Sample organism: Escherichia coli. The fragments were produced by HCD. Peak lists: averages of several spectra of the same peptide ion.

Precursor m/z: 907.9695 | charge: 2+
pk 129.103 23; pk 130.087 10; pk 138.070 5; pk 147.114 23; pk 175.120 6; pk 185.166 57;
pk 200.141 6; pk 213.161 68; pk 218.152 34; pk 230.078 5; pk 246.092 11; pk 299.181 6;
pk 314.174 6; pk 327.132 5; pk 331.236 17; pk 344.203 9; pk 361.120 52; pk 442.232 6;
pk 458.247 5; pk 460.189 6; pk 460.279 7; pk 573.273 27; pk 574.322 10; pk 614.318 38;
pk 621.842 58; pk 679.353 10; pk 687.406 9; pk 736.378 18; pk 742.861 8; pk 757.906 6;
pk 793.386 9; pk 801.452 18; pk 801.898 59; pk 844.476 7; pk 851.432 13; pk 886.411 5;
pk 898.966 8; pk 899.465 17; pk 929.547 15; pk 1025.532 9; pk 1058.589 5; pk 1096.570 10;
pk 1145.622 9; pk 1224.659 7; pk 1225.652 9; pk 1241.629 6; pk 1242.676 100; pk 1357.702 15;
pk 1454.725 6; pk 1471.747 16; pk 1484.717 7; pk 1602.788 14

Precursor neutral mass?
Computed: 1813.924 Da. Method: (m/z − 1.00728) × 2.

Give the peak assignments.
147.114,y1
218.152,y2
331.236,y3
460.279,y4
574.322,y5
687.406,y6
801.452,y7
929.547,y8
1058.589,y9
1145.622,y10
1242.676,y11
621.842,y11^2
1357.702,y12
679.353,y12^2
1471.747,y13
736.378,y13^2
1602.788,y14
801.898,y14^2
851.432,y15^2
213.161,b2
344.203,b3
458.247,b4
573.273,b5
886.411,b8
1241.629,b11
1484.717,b13
742.861,b13^2
129.103,y1-H2O
130.087,y1-NH3
200.141,y2-H2O
1224.659,y11-H2O
1225.652,y11-NH3
1454.725,y13-NH3
793.386,y14-NH3^2
185.166,a2
898.966,p-H2O^2
899.465,p-NH3^2
230.078,int(ND)
246.092,int(MN)
314.174,int(ELA)
327.132,int(NDP)
361.120,int(MND)
442.232,int(PSEK)
460.189,int(VMND)

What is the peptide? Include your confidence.
LVMNDPSEKNLNELAK - 0.99